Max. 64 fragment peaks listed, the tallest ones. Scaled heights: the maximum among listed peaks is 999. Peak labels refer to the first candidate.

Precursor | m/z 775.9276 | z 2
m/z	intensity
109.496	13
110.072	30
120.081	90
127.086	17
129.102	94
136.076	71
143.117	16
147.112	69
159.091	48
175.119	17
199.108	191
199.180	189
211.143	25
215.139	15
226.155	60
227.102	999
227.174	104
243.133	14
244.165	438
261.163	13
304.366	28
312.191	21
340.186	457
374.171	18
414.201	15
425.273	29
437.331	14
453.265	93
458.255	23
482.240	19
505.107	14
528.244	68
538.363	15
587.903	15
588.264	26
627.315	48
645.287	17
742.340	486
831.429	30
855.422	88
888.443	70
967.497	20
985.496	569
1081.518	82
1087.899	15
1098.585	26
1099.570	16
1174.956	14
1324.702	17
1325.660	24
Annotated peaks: 120.08 -> F immonium | 129.10 -> y1-H2O | 147.11 -> y1 | 199.18 -> a2 | 226.16 -> y2-H2O | 227.17 -> b2 | 244.17 -> y2 | 340.19 -> internal LPE | 374.17 -> internal PFE | 425.27 -> a4 | 453.27 -> b4 | 458.26 -> y4 | 528.24 -> internal PGPFE | 588.26 -> internal PFEVD | 627.32 -> internal PGPFEV | 831.43 -> y7 | 888.44 -> y8 | 967.50 -> y9-H2O | 985.50 -> y9 | 1098.59 -> y10 | 1324.70 -> y12
Possible peptides:
#1 ILPELPGPFEVDPK: confident
PTMs: none; Theoretical neutral mass: 1549.8392 Da; Explained intensity: 52%; Observed mass: 1549.841 Da; Order not shown by the fragments: P3-E4, P8-E10, V11-D12

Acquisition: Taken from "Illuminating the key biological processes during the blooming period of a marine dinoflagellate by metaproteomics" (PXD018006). The sample was prepared from Prorocentrum donghaiense. Experimental condition: material: cells (field phytoplankton); setting: coastal sea, dinoflagellate bloom area; extract: tryptic peptides, high-pH reversed-phase fraction. Enzyme used for proteolysis: trypsin. Data were collected with HCD fragmentation on Q Exactive HF.